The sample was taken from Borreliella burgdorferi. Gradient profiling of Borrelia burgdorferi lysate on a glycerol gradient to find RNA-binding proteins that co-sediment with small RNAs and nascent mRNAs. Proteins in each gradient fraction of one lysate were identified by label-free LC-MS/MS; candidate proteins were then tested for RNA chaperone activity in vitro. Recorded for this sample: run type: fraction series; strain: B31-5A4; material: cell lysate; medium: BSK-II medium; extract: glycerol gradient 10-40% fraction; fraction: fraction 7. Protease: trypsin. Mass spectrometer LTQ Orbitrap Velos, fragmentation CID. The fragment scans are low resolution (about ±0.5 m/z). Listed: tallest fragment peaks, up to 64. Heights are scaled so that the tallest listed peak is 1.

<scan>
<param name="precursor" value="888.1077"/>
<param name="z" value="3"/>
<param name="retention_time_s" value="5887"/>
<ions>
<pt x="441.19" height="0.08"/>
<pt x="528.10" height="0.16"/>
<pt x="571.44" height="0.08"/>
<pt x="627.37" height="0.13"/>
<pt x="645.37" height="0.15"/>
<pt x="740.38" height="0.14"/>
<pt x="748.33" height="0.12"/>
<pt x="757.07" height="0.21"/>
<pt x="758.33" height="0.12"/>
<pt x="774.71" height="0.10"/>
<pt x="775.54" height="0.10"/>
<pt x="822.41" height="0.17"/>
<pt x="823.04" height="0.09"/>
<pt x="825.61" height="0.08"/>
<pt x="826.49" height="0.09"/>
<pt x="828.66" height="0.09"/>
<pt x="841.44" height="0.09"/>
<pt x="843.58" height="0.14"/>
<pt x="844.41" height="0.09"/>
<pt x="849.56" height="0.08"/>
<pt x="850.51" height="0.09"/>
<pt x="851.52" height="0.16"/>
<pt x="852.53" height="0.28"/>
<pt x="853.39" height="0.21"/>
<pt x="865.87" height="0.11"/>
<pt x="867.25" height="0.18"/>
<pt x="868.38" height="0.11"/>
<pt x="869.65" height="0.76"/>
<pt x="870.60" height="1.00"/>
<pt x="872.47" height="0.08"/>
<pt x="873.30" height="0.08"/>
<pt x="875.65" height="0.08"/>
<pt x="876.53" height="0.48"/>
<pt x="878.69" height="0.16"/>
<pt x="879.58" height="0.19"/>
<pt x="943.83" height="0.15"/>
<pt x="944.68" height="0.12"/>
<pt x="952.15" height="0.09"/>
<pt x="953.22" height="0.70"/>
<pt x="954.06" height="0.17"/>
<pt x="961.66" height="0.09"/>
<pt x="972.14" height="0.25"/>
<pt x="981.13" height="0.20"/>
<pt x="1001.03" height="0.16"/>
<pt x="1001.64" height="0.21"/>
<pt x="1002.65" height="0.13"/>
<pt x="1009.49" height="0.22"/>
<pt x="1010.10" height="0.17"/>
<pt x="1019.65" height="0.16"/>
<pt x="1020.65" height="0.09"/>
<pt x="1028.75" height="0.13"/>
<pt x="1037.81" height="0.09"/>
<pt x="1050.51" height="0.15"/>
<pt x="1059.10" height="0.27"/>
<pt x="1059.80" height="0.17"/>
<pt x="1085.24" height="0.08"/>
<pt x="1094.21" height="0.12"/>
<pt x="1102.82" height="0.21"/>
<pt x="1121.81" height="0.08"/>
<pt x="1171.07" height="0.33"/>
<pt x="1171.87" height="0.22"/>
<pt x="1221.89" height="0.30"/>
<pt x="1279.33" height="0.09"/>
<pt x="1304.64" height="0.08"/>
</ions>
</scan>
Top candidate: SVAFAIIGKNPIEDGMNFIVSHTDS, probability 99%
PTMs: none | Chemical formula: C118H184N30O38S | Error: -3.6 ppm | Explained intensity: 51% | Cleavages seen: 11 of 24 | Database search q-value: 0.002 | From protein: Probable M18 family aminopeptidase 1 (apeA, P0C925) | Taxon: Borreliella burgdorferi | Observed mass: 2661.301 Da | Order not shown by the fragments: S1-I6, G8-N10, P11-G15, N17-F18, D24-S25
Interpreted peaks: 441.19: y4-H2O, 645.37: y6, 740.38: y7-H2O, 757.07: b15^2+, 758.33: y7, 822.41: b16^2+ or y15-H2O^2+, 869.65: b9-H2O, 870.60: b17-H2O^2+ or b9-NH3, 879.58: b17^2+ or y16-H2O^2+, 953.22: b18^2+, 981.13: y18^2+, 1001.64: b10, 1002.65: b10 isotope, 1009.49: b19^2+, 1019.65: y9, 1020.65: y9 isotope, 1037.81: y19^2+, 1059.10: b20^2+, 1102.82: b21^2+, 1171.07: b22^2+, 1221.89: b23^2+, 1279.33: b24^2+ or y24-H2O^2+, 1304.64: y12-H2O